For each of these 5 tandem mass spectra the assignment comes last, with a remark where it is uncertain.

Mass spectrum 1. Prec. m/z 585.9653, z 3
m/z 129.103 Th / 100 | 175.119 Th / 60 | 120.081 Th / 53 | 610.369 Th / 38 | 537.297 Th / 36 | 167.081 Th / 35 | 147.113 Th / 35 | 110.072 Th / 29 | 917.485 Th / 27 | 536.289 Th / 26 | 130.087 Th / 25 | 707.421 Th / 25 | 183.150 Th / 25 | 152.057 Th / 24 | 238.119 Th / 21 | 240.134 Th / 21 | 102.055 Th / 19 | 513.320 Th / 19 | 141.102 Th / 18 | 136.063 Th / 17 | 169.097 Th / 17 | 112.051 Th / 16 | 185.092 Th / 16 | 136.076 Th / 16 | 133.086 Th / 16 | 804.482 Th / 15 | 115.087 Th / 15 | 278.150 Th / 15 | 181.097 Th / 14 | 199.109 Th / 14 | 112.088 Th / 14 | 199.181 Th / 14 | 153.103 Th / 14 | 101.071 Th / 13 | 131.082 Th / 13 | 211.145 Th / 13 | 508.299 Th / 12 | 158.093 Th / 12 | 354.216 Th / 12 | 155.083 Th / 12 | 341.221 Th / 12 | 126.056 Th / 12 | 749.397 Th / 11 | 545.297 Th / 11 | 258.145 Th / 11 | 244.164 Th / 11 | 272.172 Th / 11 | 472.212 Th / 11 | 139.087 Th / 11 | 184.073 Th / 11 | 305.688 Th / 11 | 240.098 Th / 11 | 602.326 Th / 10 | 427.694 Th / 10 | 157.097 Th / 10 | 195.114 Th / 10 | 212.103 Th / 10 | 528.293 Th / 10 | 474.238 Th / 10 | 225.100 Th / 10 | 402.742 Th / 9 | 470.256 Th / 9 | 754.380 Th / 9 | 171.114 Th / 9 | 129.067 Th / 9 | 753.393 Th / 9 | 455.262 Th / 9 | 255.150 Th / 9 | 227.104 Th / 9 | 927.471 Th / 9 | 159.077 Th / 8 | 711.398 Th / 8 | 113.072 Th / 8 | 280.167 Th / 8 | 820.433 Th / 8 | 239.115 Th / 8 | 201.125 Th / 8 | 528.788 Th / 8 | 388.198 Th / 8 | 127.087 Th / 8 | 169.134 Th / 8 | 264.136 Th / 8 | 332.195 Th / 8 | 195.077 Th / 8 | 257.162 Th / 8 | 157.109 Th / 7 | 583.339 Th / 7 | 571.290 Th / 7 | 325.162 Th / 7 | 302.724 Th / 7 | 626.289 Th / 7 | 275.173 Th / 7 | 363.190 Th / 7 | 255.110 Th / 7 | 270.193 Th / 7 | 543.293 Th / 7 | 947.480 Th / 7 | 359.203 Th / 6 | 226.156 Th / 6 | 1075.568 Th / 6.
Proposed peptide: QQEKEKT(ph)PPPPAAVR
Reliability: 90%
Molecular formula: C73H123N22O26P
Protein's organism: Neurospora crassa
Precursor neutral mass: 1754.874 Da
Stretches of unproven order: Q1-T7, P11-V14
Identified fragments: 175.12: y1, 513.32: y5, 257.16: y5++, 610.37: y6, 305.69: y6++, 707.42: y7, 354.22: y7++, 804.48: y8, 402.74: y8++, 157.11: y1-H2O, 158.09: y1-NH3, 239.12: b2-H2O, 240.10: b2-NH3, 626.29: b5-NH3, 753.39: b6-H2O, 754.38: b6-NH3, 101.07: a1, 102.06: Imm-E, 112.09: Imm-R-NH3

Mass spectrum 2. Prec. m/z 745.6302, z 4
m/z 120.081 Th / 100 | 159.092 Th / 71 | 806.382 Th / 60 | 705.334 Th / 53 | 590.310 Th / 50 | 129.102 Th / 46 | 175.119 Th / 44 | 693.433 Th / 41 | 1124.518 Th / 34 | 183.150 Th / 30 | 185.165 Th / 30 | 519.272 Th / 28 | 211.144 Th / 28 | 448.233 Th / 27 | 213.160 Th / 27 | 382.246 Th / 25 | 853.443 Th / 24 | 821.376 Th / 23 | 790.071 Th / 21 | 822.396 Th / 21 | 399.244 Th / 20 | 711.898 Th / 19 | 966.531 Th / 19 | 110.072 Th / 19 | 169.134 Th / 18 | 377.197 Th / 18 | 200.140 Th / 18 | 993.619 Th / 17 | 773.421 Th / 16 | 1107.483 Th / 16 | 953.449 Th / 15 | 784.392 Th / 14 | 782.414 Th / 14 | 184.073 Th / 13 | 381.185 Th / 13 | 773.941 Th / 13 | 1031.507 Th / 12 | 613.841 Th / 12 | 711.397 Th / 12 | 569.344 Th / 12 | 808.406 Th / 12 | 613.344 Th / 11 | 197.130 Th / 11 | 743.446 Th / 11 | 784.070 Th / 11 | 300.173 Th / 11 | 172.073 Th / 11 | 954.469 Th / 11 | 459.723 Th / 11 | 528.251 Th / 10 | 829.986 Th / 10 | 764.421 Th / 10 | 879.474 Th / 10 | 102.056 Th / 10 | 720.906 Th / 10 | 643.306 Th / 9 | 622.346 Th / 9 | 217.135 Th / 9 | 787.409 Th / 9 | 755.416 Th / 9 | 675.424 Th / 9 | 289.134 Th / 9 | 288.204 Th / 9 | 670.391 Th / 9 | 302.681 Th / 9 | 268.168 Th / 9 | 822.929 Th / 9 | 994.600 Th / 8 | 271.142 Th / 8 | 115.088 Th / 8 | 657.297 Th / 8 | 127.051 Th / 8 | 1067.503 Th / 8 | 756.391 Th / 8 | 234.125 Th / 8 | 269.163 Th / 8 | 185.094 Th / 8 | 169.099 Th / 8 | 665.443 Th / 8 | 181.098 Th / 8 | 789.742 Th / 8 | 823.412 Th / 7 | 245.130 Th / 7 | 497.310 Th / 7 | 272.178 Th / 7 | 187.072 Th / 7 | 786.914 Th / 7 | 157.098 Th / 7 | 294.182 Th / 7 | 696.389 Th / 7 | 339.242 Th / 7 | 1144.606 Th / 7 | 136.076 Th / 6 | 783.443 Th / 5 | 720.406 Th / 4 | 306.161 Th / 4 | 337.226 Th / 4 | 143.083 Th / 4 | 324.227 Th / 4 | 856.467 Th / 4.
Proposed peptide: KASLPT(ph)IPIKAEGGEALVGNFTDAAAAMR
Reliability: 60%
Not ruled out: KAS(ph)LPTIPIKAEGGEALVGNFTDAAAAMR (prob. 40%)
Protein's organism: Neurospora crassa
Precursor neutral mass: 2978.492 Da
Identified fragments for the leading candidate: 175.12: y1, 306.16: y2, 377.20: y3, 448.23: y4, 519.27: y5, 590.31: y6, 705.33: y7, 806.38: y8, 953.45: y9, 1067.50: y10, 1124.52: y11, 200.14: b2, 497.31: b5, 786.91: b15++, 289.13: y2-NH3, 1107.48: y11-NH3, 269.16: b3-H2O, 382.25: b4-H2O, 693.43: b7-H3PO4, 829.99: b17-H3PO4++, 271.14: internal VGN, 324.23: internal IPI, 339.24: internal PIK, 102.06: Imm-E, 120.08: Imm-F, 787.41: b15++ 13C

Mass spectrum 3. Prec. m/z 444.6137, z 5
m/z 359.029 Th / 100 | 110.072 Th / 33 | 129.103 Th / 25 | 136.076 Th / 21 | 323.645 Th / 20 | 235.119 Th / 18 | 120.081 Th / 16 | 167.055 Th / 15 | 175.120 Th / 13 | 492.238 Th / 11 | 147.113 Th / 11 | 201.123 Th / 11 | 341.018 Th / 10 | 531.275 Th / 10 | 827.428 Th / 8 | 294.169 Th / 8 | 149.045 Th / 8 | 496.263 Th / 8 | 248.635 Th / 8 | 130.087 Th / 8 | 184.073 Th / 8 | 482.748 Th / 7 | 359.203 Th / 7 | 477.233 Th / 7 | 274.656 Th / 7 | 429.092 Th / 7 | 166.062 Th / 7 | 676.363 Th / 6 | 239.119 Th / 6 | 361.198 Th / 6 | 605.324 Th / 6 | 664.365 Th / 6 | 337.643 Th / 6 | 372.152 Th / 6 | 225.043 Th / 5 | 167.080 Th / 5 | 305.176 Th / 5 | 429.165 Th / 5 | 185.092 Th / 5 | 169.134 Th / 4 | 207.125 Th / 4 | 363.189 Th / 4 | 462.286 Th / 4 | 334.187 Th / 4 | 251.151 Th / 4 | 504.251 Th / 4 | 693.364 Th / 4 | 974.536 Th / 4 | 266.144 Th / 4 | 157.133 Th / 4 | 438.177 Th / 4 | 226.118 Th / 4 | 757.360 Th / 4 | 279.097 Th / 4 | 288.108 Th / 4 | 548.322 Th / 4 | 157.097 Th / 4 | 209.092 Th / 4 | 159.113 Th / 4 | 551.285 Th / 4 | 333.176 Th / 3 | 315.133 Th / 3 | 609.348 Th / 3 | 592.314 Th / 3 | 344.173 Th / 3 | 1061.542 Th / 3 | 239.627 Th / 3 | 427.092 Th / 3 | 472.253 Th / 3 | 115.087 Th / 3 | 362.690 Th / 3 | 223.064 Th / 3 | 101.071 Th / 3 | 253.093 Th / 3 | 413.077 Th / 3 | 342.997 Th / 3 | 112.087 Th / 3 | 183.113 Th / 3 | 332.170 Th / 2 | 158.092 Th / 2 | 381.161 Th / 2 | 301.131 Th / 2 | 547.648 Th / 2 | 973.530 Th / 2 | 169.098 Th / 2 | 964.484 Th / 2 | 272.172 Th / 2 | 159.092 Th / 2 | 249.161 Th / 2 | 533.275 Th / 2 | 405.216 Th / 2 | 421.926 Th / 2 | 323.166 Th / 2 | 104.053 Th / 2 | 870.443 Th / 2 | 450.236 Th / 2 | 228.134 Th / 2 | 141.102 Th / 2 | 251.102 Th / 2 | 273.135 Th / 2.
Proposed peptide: RHS(ph)NVSNPSVPHYLEQFK
Reliability: 98%
Molecular formula: C95H144N29O31P
Protein's organism: Neurospora crassa
Precursor neutral mass: 2218.032 Da
Stretches of unproven order: R1-H2, S3-N4, P8-V10, E15-F17
Identified fragments: 147.11: y1, 551.29: y4, 664.37: y5, 827.43: y6, 964.48: y7, 482.75: y7++, 1061.54: y8, 531.28: y8++, 294.17: b2, 288.11: b4++, 337.64: b5++, 381.16: b6++, 438.18: b7++, 129.10: y1-H2O, 130.09: y1-NH3, 405.22: y3-NH3, 533.28: y4-H2O, 363.19: b3-H3PO4, 477.23: b4-H3PO4, 239.12: b4-H3PO4++, 332.17: b6-H3PO4++, 372.15: b6-H2O++, 334.19: internal VPH, 101.07: Imm-Q, 110.07: Imm-H, 112.09: Imm-R-NH3, 120.08: Imm-F, 136.08: Imm-Y

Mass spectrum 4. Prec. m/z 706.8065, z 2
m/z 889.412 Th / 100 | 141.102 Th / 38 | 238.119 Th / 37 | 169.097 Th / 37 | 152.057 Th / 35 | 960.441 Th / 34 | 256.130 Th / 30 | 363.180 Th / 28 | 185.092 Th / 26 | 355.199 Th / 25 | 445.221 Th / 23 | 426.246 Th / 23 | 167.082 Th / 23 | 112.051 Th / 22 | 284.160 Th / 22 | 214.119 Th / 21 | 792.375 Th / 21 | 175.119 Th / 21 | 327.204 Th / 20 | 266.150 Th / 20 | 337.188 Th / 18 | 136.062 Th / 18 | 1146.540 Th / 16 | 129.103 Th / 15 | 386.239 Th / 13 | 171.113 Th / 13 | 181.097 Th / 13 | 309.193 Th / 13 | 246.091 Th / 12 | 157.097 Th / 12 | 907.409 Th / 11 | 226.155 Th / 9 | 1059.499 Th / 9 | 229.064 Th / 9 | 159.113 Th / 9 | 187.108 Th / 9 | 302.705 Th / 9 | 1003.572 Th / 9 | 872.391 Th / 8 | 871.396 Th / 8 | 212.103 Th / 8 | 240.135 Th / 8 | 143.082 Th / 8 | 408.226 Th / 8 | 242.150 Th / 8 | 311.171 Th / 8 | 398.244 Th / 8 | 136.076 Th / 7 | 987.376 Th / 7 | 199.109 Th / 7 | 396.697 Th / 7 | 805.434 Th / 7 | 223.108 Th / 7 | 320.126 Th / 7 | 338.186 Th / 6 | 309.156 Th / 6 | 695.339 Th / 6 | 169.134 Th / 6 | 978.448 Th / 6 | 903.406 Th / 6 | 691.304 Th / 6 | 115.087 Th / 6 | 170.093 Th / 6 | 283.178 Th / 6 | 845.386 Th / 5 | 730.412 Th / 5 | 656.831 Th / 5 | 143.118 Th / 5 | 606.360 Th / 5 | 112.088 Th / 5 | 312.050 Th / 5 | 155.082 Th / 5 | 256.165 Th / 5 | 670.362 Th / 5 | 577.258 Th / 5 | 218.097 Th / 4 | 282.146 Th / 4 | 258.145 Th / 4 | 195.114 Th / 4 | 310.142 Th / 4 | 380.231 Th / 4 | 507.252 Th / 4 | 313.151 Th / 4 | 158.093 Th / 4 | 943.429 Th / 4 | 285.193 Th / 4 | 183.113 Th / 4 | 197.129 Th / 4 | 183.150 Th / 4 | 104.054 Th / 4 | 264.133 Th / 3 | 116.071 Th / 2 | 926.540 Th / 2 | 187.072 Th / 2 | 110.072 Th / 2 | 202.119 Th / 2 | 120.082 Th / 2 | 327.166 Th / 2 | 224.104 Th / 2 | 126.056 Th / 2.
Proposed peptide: APSVAPTNMT(ph)GMR
Reliability: 95%
Molecular formula: C54H94N17O21PS2
Protein's organism: Neurospora crassa
Precursor neutral mass: 1411.598 Da
Stretches of unproven order: A1-P2, P6-T10, G11-M12
Identified fragments: 175.12: y1, 363.18: y3, 987.38: y8, 169.10: b2, 256.13: b3, 355.20: b4, 158.09: y1-NH3, 577.26: y5-H3PO4, 691.30: y6-H3PO4, 889.41: y8-H3PO4, 960.44: y9-H3PO4, 1059.50: y10-H3PO4, 1146.54: y11-H3PO4, 238.12: b3-H2O, 337.19: b4-H2O, 408.23: b5-H2O, 141.10: a2, 327.20: a4, 240.14: internal SVA-H2O, 258.15: internal SVA, 266.15: internal PSV-H2O, 284.16: internal PSV, 313.15: internal PTN, 104.05: Imm-M, 112.09: Imm-R-NH3

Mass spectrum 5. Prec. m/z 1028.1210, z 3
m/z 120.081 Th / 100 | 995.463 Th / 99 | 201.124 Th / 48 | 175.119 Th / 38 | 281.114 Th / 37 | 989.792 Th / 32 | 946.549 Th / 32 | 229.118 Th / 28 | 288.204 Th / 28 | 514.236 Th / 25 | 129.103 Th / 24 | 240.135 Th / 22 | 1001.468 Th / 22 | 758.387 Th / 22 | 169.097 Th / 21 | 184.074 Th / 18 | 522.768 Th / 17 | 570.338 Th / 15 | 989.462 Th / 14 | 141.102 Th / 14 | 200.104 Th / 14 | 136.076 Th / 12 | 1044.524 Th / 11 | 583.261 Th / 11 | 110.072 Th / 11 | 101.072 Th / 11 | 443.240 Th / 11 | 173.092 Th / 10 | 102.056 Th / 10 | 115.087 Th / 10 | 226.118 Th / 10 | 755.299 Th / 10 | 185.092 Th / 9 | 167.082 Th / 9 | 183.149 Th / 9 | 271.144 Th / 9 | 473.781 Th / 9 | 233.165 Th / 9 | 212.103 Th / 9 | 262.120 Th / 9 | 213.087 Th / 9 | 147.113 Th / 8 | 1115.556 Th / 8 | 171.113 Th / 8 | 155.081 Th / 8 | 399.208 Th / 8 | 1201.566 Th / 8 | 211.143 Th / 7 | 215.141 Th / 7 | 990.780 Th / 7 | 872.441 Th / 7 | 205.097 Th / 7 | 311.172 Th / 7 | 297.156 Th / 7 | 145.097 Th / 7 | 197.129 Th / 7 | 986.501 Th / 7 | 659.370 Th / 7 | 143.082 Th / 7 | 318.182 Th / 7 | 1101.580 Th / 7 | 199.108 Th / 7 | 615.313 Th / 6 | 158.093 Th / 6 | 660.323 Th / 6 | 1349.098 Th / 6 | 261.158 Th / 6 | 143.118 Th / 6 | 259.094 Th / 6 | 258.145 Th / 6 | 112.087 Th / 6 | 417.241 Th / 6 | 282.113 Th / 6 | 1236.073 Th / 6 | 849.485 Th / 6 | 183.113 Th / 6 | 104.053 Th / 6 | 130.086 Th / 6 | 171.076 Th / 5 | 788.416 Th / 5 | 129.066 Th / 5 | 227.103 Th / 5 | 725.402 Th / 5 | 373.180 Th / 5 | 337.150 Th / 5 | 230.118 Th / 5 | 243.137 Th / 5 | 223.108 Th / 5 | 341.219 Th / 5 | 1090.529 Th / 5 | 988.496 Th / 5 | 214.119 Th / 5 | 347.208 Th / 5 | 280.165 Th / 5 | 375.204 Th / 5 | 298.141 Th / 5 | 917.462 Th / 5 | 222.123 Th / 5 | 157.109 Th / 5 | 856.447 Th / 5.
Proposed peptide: RNQDS(ph)GDEEVELDREELAEELEELR
Reliability: 99%
Molecular formula: C121H197N36O56P
Protein's organism: Neurospora crassa
Precursor neutral mass: 3081.341 Da
Stretches of unproven order: R1-Q3, G6-D7, V10-E11, L12-D13, R14-E16, L21-E22
Identified fragments: 175.12: y1, 288.20: y2, 417.24: y3, 659.37: y5, 788.42: y6, 917.46: y7, 988.50: y8, 1101.58: y9, 758.39: y12++, 872.44: y14++, 986.50: y16++, 1115.56: y18++, 1201.57: y20++, 399.21: b3, 514.24: b4, 157.11: y1-H2O, 158.09: y1-NH3, 1236.07: y21-H3PO4++, 583.26: b5-H3PO4, 755.30: b7-H3PO4, 1349.10: b23-H3PO4++, 995.46: p-H3PO4+++, 101.07: Imm-Q, 102.06: Imm-E, 112.09: Imm-R-NH3

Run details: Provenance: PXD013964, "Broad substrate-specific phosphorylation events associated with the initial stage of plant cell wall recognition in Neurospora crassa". The sample was obtained from Neurospora crassa. The proteins underwent trypsin digestion. The peptides were measured on Q Exactive.